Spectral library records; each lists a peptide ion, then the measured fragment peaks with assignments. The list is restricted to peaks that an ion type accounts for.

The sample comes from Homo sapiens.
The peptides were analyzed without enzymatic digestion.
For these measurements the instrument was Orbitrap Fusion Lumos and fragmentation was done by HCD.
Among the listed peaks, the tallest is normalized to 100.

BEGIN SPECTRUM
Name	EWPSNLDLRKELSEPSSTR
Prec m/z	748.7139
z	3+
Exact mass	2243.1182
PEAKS
185.092 / 4 "int PS"
228.134 / 3 "int NL"
229.118 / 4 "int LD"
288.134 / 18 "a2"
298.119 / 9 "b2-H2O"
299.135 / 5 "int PSN"
316.128 / 4 "b2"
412.219 / 3 "int PSNL"
527.244 / 4 "int PSNLD"
547.285 / 14 "y5"
643.673 / 41 "y17 3+"
676.332 / 6 "y6"
701.886 / 21 "y12 2+"
742.710 / 8 "prec-H2O 3+"
759.400 / 8 "y13 2+"
763.358 / 4 "y7"
815.944 / 4 "y14 2+"
872.964 / 11 "y15 2+"
907.972 / 3 "y16-NH3 2+"
916.479 / 18 "y16 2+"
956.000 / 4 "y17-H2O 2+"
956.493 / 9 "y17-NH3 2+"
965.005 / 100 "y17 2+"
END SPECTRUM
Probability correct: 99%

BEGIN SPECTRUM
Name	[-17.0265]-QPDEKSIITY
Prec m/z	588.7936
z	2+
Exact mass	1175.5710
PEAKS
136.076 / 34 "imm(Y)"
173.129 / 6 "int SI-CO"
182.081 / 93 "y1"
187.144 / 4 "int IT-CO"
201.123 / 6 "int SI"
209.092 / 7 "b2"
215.139 / 13 "int IT"
245.077 / 13 "int DE"
265.118 / 13 "y2-H2O"
283.129 / 100 "y2"
425.167 / 5 "a4"
442.302 / 9 "int KSII"
453.161 / 8 "b4"
498.255 / 11 "b9 2+"
563.243 / 5 "b5-H2O"
579.787 / 6 "prec-H2O 2+"
580.290 / 6 "prec-H2O 2+ isotope"
581.258 / 14 "b5"
650.278 / 17 "b6-H2O"
668.289 / 22 "b6"
753.377 / 12 "a7"
763.362 / 35 "b7-H2O"
781.373 / 53 "b7"
866.464 / 15 "a8"
876.447 / 25 "b8-H2O"
894.458 / 27 "b8"
977.495 / 14 "b9-H2O"
995.500 / 5 "b9"
END SPECTRUM
Probability correct: 99%

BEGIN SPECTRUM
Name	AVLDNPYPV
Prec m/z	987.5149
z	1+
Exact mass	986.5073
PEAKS
136.076 / 18 "imm(Y)"
143.118 / 8 "a2"
171.113 / 13 "b2"
215.139 / 100 "y2"
284.197 / 7 "b3"
327.130 / 10 "int DNP"
343.162 / 22 "int LDN"
375.165 / 15 "int NPY"
378.202 / 7 "y3"
399.224 / 5 "b4"
440.216 / 8 "int LDNP"
475.257 / 10 "y4"
485.273 / 6 "a5"
496.241 / 27 "b5-NH3"
513.266 / 13 "b5"
593.293 / 15 "b6-NH3"
610.321 / 12 "b6"
756.357 / 15 "b7-NH3"
773.382 / 5 "b7"
END SPECTRUM
Probability correct: 99%

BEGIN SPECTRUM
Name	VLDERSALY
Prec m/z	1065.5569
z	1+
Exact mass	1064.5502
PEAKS
245.077 / 5 "int DE"
328.186 / 4 "b3"
585.340 / 5 "a5"
592.311 / 6 "y5-NH3"
596.304 / 5 "b5-NH3"
609.336 / 12 "y5"
613.332 / 11 "b5"
700.363 / 4 "b6"
720.366 / 6 "y6-H2O"
738.378 / 100 "y6"
754.373 / 6 "b7-NH3"
771.401 / 4 "b7"
853.406 / 4 "y7"
856.490 / 10 "a8"
884.493 / 6 "b8"
1047.548 / 6 "prec-H2O"
END SPECTRUM
Probability correct: 99%